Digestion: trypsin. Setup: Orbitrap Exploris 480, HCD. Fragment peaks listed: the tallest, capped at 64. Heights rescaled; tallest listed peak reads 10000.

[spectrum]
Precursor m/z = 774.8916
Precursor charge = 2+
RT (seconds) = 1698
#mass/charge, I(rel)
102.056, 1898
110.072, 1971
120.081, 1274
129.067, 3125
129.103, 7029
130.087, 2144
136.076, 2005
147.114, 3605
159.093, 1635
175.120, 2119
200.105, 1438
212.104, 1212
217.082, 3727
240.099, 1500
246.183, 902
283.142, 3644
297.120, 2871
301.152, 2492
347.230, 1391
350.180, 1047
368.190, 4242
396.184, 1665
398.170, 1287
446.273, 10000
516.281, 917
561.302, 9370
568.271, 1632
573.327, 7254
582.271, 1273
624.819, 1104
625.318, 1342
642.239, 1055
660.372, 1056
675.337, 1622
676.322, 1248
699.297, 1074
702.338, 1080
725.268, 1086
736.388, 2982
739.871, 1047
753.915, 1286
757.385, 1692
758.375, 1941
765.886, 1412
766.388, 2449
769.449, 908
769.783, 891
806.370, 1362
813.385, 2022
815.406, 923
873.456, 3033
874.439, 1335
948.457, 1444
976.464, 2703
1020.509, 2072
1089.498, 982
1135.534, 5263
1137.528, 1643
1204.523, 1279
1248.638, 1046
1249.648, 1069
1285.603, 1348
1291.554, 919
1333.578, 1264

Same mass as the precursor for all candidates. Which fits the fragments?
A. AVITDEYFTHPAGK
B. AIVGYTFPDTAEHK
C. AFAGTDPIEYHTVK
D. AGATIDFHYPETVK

D fits best. Matching the b and y ions to the spectrum gives 2 for A, 1 for B, 3 for C and 18 for D.

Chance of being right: 99%
Peak identities: [(102.056, "imm E"), (110.072, "imm H"), (120.081, "imm F"), (129.067, "b2"), (129.103, "y1-H2O"), (130.087, "y1-NH3"), (136.076, "imm Y"), (147.114, "y1"), (200.105, "b3"), (246.183, "y2"), (283.142, "b4-H2O"), (301.152, "b4"), (347.230, "y3"), (568.271, "y9++"), (573.327, "y5"), (624.819, "y10++"), (625.318, "y10++ iso1"), (675.337, "y11++"), (676.322, "b7"), (702.338, "y12-NH3++"), (736.388, "y6"), (765.886, "prec-H2O++"), (766.388, "prec-NH3++"), (813.385, "b8"), (873.456, "y7"), (948.457, "a9"), (976.464, "b9"), (1020.509, "y8"), (1135.534, "y9"), (1248.638, "y10"), (1249.648, "y10 iso1"), (1285.603, "b12-H2O")]